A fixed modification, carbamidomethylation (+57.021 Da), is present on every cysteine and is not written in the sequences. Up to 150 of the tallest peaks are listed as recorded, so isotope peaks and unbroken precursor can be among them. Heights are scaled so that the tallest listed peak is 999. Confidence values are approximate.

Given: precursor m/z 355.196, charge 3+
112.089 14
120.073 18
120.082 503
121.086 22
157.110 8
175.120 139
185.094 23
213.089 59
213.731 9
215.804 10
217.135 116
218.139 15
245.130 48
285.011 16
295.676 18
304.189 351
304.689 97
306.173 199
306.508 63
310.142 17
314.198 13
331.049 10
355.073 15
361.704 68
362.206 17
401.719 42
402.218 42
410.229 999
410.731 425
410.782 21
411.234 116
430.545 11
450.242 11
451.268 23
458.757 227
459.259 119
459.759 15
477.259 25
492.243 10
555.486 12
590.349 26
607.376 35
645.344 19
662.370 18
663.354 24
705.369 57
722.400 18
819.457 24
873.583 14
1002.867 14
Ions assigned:
175.120,y1
607.376,y4
304.189,y4^2
722.400,y5
361.704,y5^2
819.457,y6
410.229,y6^2
458.757,y7^2
306.173,y7^3
245.130,b2
157.110,y1-H2O
314.198,y2-NH3
477.259,y3-NH3
590.349,y4-NH3
295.676,y4-NH3^2
705.369,y5-NH3
401.719,y6-NH3^2
450.242,y7-NH3^2
217.135,a2
185.094,PD-CO internal
213.089,PD internal
310.142,PPD internal
645.344,PDIYR internal
112.089,imm(R-NH3)
120.082,imm(F)
121.086,imm(F) M+1
218.139,a2 M+1
304.689,y4^2 M+1
306.508,y7^3 M+1
362.206,y5^2 M+1
402.218,y6-NH3^2 M+1
410.731,y6^2 M+1
411.234,y6^2 M+2
459.259,y7^2 M+1
459.759,y7^2 M+2
Possible identities:
1. FPPDIYRR | 0.99
Formula: C50H74N14O12; Monoisotopic mass: 1062.5611 Da; Explained intensity: 95%; Bonds covered: 5 of 7; Protein: Uracil phosphoribosyltransferase homolog (UPRT, Q96BW1); Protein positions: 225-232; Measured neutral mass: 1062.566 Da

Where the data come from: Sample source (organism): Homo sapiens. The digesting enzyme was trypsin. Method used for fragmentation: HCD.